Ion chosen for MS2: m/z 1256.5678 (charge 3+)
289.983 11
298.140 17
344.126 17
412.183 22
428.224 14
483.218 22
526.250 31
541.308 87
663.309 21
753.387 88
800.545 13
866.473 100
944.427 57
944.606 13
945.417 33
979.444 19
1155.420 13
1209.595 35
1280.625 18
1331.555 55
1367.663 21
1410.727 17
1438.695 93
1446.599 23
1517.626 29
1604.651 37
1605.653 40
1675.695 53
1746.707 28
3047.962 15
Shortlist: {"DRGVLPDLPMDASAPAENATAASADGGGTDGSHHYESK": "90%"}
PTMs: none | Monoisotopic mass: 3766.6765 Da | Precursor error: +1.3 ppm | Share of listed intensity explained: 87% | Backbone bonds with an ion: 17 of 37 | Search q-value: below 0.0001 | Protein match: Uncharacterized protein (LtaPh_2624200, A0A640KK23) | Residues: 227-264 | Precursor neutral mass: 3766.682 Da | Order not shown by the fragments: D1-V4, P6-D7, P9-D11, P15-T20, G26-D30, G31-H33, Y35-K38
Annotation: 298.140 is internal PAE; 344.126 is internal PMD; 412.183 is internal PAEN; 428.224 is b4; 483.218 is internal PAENA; 526.250 is y4; 541.308 is b5; 663.309 is y5; 753.387 is b7; 866.473 is b8; 944.427 is y8; 1209.595 is b11; 1280.625 is b12; 1331.555 is y13; 1367.663 is b13; 1438.695 is b14; 1446.599 is y14; 1517.626 is y15; 1604.651 is y16; 1605.653 is y16 iso1; 1675.695 is y17; 1746.707 is y18

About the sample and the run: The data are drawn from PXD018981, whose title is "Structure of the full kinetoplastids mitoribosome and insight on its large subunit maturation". The study's record names Leishmania tarentolae and Trypanosoma cruzi cruzi. Proteolysis was carried out with trypsin. Recorded with HCD fragmentation (instrument: Q Exactive).